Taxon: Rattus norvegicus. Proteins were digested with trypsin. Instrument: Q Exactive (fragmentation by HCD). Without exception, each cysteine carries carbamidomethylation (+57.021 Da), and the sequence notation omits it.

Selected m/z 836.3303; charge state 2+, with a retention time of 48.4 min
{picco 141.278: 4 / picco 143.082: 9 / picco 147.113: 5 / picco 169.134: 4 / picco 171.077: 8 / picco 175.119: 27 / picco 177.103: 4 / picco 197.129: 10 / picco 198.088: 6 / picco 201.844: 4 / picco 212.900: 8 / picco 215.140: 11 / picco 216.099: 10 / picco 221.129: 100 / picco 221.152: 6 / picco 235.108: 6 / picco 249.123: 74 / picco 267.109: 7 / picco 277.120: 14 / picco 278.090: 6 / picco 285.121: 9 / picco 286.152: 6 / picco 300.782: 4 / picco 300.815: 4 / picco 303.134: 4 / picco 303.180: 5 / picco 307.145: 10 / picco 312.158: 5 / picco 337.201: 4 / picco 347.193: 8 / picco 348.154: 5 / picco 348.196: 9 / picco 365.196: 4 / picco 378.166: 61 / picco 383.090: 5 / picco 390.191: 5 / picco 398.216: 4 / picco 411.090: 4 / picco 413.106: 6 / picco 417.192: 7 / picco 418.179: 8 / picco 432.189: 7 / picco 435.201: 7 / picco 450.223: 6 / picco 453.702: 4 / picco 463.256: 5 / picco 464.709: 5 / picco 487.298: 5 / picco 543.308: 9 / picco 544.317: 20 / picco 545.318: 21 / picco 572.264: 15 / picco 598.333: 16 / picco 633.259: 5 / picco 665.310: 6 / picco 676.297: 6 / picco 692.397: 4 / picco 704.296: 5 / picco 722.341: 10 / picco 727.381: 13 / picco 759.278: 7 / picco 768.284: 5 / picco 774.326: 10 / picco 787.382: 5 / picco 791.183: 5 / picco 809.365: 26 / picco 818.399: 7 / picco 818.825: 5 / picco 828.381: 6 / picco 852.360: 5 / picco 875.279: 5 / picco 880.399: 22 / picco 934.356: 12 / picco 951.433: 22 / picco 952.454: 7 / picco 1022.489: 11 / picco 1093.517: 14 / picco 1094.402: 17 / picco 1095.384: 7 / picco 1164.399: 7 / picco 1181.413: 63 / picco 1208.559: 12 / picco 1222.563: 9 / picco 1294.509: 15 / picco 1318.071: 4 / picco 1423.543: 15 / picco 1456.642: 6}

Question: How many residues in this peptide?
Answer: The peptide is 13 residues long.

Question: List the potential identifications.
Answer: TFEISCCSDHQCK
Estimated probability: 99%

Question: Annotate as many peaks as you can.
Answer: y1 at 147.113, y2 at 307.145, y3 at 435.201, y4 at 572.264, y6 at 774.326, y7 at 934.356, y8 at 1094.402, y9 at 1181.413, y10 at 1294.509, y11 at 1423.543, b2 at 249.123, b3 at 378.166, y3-H2O at 417.192, y3-NH3 at 418.179, y9-NH3 at 1164.399, a2 at 221.129, FE internal at 277.120

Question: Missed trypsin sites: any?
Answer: No missed cleavages.

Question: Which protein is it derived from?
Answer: Sialate O-acetylesterase (Siae, P82450), residues 465 to 477.

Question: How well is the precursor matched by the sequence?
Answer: The theoretical value, m/z 836.3316, yields a relative error of -1.6 ppm.

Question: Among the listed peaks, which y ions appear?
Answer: y1, y2, y3, y4, y6, y7, y8, y9, y10 and y11.